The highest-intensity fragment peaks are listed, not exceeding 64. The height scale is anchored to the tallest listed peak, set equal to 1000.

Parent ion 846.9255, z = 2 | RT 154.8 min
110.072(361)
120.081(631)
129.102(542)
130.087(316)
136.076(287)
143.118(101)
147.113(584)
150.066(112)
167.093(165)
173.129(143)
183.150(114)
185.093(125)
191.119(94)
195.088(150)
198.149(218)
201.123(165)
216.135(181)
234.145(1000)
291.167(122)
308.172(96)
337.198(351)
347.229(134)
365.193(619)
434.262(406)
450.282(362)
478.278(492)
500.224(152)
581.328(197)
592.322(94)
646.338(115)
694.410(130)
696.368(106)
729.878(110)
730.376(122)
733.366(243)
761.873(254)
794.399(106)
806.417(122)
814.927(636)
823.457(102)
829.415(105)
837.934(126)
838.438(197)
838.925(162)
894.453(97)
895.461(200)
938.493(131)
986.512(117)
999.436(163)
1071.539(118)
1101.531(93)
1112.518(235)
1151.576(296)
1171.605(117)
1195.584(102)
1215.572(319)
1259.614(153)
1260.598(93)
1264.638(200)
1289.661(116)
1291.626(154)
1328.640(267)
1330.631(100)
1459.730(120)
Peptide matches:
1. GLGHINM(+15.99)MELFSISK (0.60)
2. GLGHINMM(+15.99)ELFSISK (0.35)
Localization is not certain.
Precursor neutral mass: 1691.836 Da
Ions assigned (best match):
  110.072 imm. H
  120.081 imm. F
  129.102 y1-H2O
  130.087 y1-NH3
  143.118 a2
  147.113 y1
  167.093 int GH-CO
  173.129 int SI-CO
  195.088 int GH
  201.123 int SI
  216.135 y2-H2O
  234.145 y2
  308.172 int LGH
  337.198 a4
  347.229 y3
  365.193 b4
  434.262 y4
  450.282 a5
  478.278 b5
  500.224 b9^2
  581.328 y5
  592.322 b6
  694.410 y6
  729.878 y13-CH4SO^2
  730.376 y13-CH4SO^2 13C
  733.366 y12^2
  761.873 y13^2
  806.417 y7-NH3
  814.927 p-CH4SO^2
  823.457 y7
  837.934 p-H2O^2
  838.438 p-H2O^2 13C
  999.436 b9
  1101.531 y9
  1112.518 b10
  1151.576 y10-CH4SO
  1215.572 y10
  1328.640 y11
  1459.730 b13

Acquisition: Source species: Homo sapiens. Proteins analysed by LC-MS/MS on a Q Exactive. Sample details: method: Q Exactive, LC-MS/MS. The sample was digested using trypsin. Fragmentation technique: HCD.